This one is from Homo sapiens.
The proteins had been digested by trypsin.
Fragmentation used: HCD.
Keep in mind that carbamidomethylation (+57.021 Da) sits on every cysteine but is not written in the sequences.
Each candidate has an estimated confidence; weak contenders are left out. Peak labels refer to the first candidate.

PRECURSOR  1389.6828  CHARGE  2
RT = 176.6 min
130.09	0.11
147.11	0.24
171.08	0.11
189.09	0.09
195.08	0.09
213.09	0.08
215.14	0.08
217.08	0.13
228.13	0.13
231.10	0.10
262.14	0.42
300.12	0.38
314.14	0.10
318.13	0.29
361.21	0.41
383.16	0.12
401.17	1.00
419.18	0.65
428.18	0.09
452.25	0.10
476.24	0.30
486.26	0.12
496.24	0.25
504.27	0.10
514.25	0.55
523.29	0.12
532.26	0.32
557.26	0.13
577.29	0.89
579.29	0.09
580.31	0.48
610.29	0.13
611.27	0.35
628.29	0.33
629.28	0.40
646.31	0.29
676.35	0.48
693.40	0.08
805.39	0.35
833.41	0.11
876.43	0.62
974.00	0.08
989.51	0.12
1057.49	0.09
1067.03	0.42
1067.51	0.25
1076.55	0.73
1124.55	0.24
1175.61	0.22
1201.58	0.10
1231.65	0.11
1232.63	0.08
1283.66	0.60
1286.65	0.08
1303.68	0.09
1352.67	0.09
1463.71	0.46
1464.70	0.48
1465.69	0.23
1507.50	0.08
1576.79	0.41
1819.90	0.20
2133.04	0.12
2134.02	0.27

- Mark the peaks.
  130.09 → y1-NH3
147.11 → y1
171.08 → b2-H2O
189.09 → b2
213.09 → int ET-H2O
215.14 → int TI
217.08 → int SE
228.13 → int IN
231.10 → int ET
262.14 → y2
300.12 → b3-H2O
314.14 → int PTD
318.13 → b3
361.21 → y3
401.17 → b4-H2O
419.18 → b4
428.18 → int NPTD
476.24 → y4
504.27 → a5
514.25 → b5-H2O
532.26 → b5
557.26 → int PTDGSV
577.29 → y5
628.29 → b6-H2O
629.28 → b6-NH3
646.31 → b6
676.35 → y6
805.39 → y7
876.43 → y8
989.51 → y9
1067.03 → y20++
1076.55 → y10
1286.65 → y12-NH3
1303.68 → y12
1463.71 → y13
1464.70 → y13 iso1
1576.79 → y14
1819.90 → y17
2133.04 → y20

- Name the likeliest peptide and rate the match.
  TSETINPTDGSVICQVSLAQ[Deamidated]VTDVDK
Probability: 0.99
Other candidates: n/a

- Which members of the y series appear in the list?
  y1, y2, y3, y4, y5, y6, y7, y8, y9, y10, y12, y13, y14, y17 and y20.

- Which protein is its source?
  Cytosolic 10-formyltetrahydrofolate dehydrogenase (ALDH1L1, O75891), residues 438 to 463.

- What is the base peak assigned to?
  The peak at m/z 401.17 is assigned to b4-H2O, which represents the first 4 residues (TSET), charge 1+ after loss of water.